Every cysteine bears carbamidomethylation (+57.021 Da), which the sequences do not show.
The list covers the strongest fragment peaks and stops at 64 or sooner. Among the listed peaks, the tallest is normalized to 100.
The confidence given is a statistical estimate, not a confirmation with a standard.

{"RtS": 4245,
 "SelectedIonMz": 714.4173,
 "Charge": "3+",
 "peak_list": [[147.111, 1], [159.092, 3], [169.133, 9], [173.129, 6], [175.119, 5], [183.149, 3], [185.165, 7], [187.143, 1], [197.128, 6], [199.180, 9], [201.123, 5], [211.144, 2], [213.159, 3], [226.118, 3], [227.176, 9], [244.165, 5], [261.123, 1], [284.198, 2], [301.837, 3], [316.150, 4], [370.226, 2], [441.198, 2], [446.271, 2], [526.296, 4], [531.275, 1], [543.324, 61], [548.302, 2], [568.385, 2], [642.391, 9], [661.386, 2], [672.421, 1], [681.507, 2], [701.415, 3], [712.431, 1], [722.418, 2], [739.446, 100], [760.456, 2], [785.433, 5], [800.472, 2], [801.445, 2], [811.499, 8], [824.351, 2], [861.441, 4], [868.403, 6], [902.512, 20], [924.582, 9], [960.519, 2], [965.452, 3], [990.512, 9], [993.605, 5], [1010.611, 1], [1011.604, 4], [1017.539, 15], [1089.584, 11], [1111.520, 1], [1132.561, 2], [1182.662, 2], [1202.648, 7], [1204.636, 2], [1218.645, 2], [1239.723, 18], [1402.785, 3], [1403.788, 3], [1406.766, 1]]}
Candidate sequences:
1) VKLVQGSVLSLDYPVPSAIR | near certain, 99%
Formula: C98H165N25O28
Mass error: +2.1 ppm
Matched intensity: 72%
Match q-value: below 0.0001
Source protein: Chitin synthase (SMACR_03109, A0A8S8ZZ70)
Residues: 148-167
Protein's organism: Sordaria macrospora
Observed mass: 2140.230 Da
Fragment assignments: 175.119 = y1 +R | 446.271 = y4 +SAI | 543.324 = y5 +P | 642.391 = y6 +V | 739.446 = y7 +P | 370.226 = y7²⁺ | 902.512 = y8 +Y | 1017.539 = y9 +D | 568.385 = b5 | 712.431 = b7 +GS | 811.499 = b8 +V | 924.582 = b9 +L | 1011.604 = b10 +S | 1239.723 = b12 +LD | 1402.785 = b13 +Y | 526.296 = y5-NH3 | 722.418 = y7-NH3 | 211.144 = b2-NH3 | 993.605 = b10-H2O | 169.133 = internal PV-CO | 173.129 = internal LS-CO | 185.165 = internal LV-CO | 197.128 = internal PV | 201.123 = internal LS | 213.159 = internal LV | 261.123 = internal YP | 316.150 = internal SLD | 1403.788 = b13 13C

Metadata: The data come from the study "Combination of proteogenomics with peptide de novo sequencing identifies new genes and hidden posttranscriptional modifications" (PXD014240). Sample source (organism): Sordaria macrospora. Sample details: strain: R19027 (wild type); genotype: wild type; genome: PRJNA391581; material: mycelium; time: 7 days; medium: BMM liquid medium; method: trypsin digestion, pH 8. Proteins were digested with trypsin.